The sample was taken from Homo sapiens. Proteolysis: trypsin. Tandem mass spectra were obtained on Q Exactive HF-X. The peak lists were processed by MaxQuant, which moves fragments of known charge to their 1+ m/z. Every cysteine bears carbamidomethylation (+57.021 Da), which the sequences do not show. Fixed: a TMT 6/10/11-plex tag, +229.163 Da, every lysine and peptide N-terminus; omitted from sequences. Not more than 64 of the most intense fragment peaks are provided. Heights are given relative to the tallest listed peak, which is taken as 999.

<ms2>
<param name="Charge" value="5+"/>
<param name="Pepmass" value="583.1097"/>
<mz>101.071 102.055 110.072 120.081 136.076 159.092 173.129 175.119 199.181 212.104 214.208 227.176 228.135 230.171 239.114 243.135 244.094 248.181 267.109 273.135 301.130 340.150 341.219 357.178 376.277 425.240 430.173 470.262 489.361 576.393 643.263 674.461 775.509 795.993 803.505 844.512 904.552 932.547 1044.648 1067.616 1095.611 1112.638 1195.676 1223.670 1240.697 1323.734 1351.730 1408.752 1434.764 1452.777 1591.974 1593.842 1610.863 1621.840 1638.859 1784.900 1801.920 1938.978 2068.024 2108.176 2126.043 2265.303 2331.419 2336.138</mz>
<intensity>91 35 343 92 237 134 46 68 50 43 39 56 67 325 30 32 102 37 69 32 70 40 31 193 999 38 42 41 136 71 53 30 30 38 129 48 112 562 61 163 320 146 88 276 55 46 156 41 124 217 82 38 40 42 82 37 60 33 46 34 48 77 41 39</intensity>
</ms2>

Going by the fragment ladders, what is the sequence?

The neutral mass is 2910.512 Da for the 5+ precursor at m/z 583.1097.

y series, reading in from the C-terminus, initial value water plus a proton (19.018):
y1 376.277: +357.259 = K(+229.16)
y2 489.361: +113.084 = L/I
y3 576.393: +87.032 = S
y? 844.512: +268.119 = maybe H + M; order not shown
Gap between the last y ion and the whole peptide (MH+): 2067.01 = an unread stretch

b series | from N-terminus | start H+ (1.007):
b2 674.461: +673.454 = maybe K(+229.16) + S, after taking off the terminal +229.16; order not shown
b3 803.505: +129.044 = E
b4 932.547: +129.042 = E
b5 1095.611: +163.064 = Y
b6 1223.670: +128.059 = Q
b7 1351.730: +128.060 = Q
b8 1452.777: +101.047 = T
b9 1638.859: +186.082 = W
b10 1801.920: +163.061 = Y
b11 1938.978: +137.058 = H
b12 2068.024: +129.046 = E
b? 2336.138: +268.114 = maybe H + M; order not shown
The last b ion falls 557.37 short of MH+ minus water, which corresponds to an unread stretch

That gives [gap 673.454]EEYQQTWYHE[gap 268.114]SLK; these steps do not settle the rest. Any L could be I.

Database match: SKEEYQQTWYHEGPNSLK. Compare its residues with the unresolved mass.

(+229.16)-SK(+229.16) accounts for the 673.454 gap (calc. 673.453).
GPN accounts for the 268.114 gap (calc. 268.117).
The whole peptide comes to 2910.512 Da, against 2910.512 measured.

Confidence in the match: 99%
Fragment annotation:
101.071 imm. Q
102.055 imm. E
110.072 imm. H
136.076 imm. Y
159.092 imm. W
212.104 int PN
230.171 tag ion
239.114 int HE-CO
267.109 int HE
273.135 int YH-CO
301.130 int YH
376.277 y1
430.173 int YHE
489.361 y2
576.393 y3
674.461 b2
775.509 a3
803.505 b3
844.512 y6
904.552 a4
932.547 b4
1067.616 a5
1095.611 b5
1195.676 a6
1223.670 b6
1323.734 a7
1351.730 b7
1434.764 b8-H2O
1452.777 b8
1610.863 a9
1621.840 b9-NH3
1638.859 b9
1784.900 b10-NH3
1801.920 b10
1938.978 b11
2068.024 b12
2336.138 b15